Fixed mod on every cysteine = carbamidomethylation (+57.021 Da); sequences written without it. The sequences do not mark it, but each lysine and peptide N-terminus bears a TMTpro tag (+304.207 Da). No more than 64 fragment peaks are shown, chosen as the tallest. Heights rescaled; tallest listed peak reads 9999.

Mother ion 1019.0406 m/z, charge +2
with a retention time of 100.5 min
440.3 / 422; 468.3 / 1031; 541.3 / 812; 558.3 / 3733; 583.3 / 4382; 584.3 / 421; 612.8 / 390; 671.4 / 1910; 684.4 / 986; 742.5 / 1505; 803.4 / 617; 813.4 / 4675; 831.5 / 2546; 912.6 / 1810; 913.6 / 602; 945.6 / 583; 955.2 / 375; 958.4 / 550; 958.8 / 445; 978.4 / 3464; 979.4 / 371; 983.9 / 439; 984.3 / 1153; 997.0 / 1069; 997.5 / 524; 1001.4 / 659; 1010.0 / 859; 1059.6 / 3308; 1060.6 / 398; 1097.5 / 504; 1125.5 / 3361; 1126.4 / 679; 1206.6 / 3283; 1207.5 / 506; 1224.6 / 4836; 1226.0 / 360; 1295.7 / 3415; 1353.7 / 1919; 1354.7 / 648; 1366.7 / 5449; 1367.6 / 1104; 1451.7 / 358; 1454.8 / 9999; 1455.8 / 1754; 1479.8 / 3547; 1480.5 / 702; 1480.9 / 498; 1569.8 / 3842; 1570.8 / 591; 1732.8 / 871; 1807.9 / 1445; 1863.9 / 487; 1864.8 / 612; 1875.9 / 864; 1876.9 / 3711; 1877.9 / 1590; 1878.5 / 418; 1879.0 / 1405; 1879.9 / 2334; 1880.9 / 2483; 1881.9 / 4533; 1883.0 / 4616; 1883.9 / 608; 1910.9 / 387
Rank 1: YDTFFFVAALPTGQR
Confidence: secure
Elemental formula: C91[13C]7H142N20[15N]2O25
Precursor error: -1.3 ppm
Share of listed intensity explained: 70%
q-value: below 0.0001
What each peak is: y5 558.3, y6 671.4, y7 742.5, y8 813.4, y9 912.6, y10 1059.6, y11 1206.6, y12 1353.7, y13 1454.8, y14 1569.8, b1 468.3, b2 583.3, b3 684.4, b4 831.5, b5 978.4, b6 1125.5, b7 1224.6, b8 1295.7, b9 1366.7, b10 1479.8, y5-NH3 541.3, a1 440.3, a4 803.4, a6 1097.5, a10 1451.7, prec-H2O^2 1010.0, b2 M+1 584.3, y9 M+1 913.6, b5 M+1 979.4, y10 M+1 1060.6, b6 M+1 1126.4, y11 M+1 1207.5, y12 M+1 1354.7, b9 M+1 1367.6, y13 M+1 1455.8, y14 M+1 1570.8

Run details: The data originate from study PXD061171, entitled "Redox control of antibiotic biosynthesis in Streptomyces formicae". Sample origin: Streptomyces formicae. Sample conditions: material: whole-cell biomass; medium: SFM agar; time: 5 days growth. The protease used was trypsin. Acquisition details: instrument Orbitrap Eclipse, fragmentation CID. Low-resolution MS/MS; allow 0.5 m/z on fragment masses.